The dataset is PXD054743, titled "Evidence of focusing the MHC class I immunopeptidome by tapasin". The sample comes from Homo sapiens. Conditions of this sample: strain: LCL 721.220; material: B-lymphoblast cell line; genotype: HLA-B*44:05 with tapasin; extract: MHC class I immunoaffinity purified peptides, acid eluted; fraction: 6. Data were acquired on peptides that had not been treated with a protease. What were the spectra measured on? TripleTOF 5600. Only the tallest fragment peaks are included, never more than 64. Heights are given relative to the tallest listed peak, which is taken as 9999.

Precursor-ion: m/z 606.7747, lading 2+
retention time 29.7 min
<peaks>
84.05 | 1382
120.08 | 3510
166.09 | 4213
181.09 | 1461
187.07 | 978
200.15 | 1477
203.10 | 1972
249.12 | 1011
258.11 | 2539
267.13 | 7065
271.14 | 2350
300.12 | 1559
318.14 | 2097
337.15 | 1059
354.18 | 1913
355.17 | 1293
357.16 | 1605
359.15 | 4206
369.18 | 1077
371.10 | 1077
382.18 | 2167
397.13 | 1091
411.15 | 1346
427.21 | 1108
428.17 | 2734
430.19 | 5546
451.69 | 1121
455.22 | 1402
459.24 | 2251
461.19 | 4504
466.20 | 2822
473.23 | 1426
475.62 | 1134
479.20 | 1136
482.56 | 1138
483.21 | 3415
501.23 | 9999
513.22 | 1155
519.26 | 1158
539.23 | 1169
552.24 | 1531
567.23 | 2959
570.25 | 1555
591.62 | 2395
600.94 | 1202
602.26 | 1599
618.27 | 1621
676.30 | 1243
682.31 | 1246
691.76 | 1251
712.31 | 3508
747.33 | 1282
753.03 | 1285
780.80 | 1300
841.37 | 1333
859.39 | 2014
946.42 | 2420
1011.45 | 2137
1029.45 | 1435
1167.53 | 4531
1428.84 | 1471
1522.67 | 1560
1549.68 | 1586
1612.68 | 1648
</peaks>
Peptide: TEQAATQESTF
Certainty: firm
Other contenders: -
Modifications: none
Chemical formula: C50H77N13O22
Monoisotopic mass: 1211.5306 Da
Error: +3.5 ppm
Backbone bonds with an ion: 7 of 10
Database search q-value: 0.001
Precursor neutral mass: 1211.535 Da
Order taken from the database: T1-Q3, T6-Q7
Assignments:
<peaks>
84.05 | 1382 = ?
120.08 | 3510 = immonium F
166.09 | 4213 = y1
181.09 | 1461 = ?
187.07 | 978 = ?
200.15 | 1477 = ?
203.10 | 1972 = a2
249.12 | 1011 = y2-H2O
258.11 | 2539 = ?
267.13 | 7065 = y2
271.14 | 2350 = ?
300.12 | 1559 = ?
318.14 | 2097 = ?
337.15 | 1059 = ?
354.18 | 1913 = ?
355.17 | 1293 = ?
357.16 | 1605 = ?
359.15 | 4206 = b3
369.18 | 1077 = ?
371.10 | 1077 = ?
382.18 | 2167 = ?
397.13 | 1091 = ?
411.15 | 1346 = ?
427.21 | 1108 = ?
428.17 | 2734 = ?
430.19 | 5546 = b4
451.69 | 1121 = ?
455.22 | 1402 = ?
459.24 | 2251 = ?
461.19 | 4504 = ?
466.20 | 2822 = ?
473.23 | 1426 = a5
475.62 | 1134 = ?
479.20 | 1136 = ?
482.56 | 1138 = ?
483.21 | 3415 = y4
501.23 | 9999 = b5
513.22 | 1155 = ?
519.26 | 1158 = ?
539.23 | 1169 = ?
552.24 | 1531 = ?
567.23 | 2959 = ?
570.25 | 1555 = ?
591.62 | 2395 = ?
600.94 | 1202 = ?
602.26 | 1599 = ?
618.27 | 1621 = ?
676.30 | 1243 = ?
682.31 | 1246 = ?
691.76 | 1251 = ?
712.31 | 3508 = y6
747.33 | 1282 = ?
753.03 | 1285 = ?
780.80 | 1300 = ?
841.37 | 1333 = b8-H2O
859.39 | 2014 = b8
946.42 | 2420 = b9
1011.45 | 2137 = ?
1029.45 | 1435 = b10-H2O
1167.53 | 4531 = ?
1428.84 | 1471 = ?
1522.67 | 1560 = ?
1549.68 | 1586 = ?
1612.68 | 1648 = ?
</peaks>